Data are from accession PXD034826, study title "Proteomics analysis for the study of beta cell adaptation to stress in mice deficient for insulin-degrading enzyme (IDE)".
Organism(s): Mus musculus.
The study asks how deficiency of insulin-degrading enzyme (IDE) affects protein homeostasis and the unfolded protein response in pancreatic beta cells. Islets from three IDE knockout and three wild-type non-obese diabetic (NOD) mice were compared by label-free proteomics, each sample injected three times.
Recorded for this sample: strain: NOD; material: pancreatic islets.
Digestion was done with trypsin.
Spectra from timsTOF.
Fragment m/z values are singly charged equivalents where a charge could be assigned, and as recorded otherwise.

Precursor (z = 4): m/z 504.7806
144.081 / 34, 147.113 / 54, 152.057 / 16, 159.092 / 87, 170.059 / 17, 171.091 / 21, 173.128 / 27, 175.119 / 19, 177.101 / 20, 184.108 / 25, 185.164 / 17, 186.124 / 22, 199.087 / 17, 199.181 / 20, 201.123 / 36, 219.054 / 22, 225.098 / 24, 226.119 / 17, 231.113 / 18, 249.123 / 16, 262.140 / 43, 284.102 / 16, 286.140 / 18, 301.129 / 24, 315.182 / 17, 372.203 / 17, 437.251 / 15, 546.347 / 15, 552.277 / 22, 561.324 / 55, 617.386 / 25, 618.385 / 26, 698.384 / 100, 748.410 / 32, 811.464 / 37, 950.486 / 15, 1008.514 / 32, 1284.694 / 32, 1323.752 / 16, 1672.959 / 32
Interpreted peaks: 147.113: y1, 159.092: imm. W, 262.140: y2, 315.182: a2, 437.251: HSVL internal, 561.324: y5, 698.384: y6, 811.464: y7, 1323.752: y12
Ranked matches: {"[+57.0215]-VWNVHSVLNVLHSLVDK": 0.35, "another sequence or form": 0.65}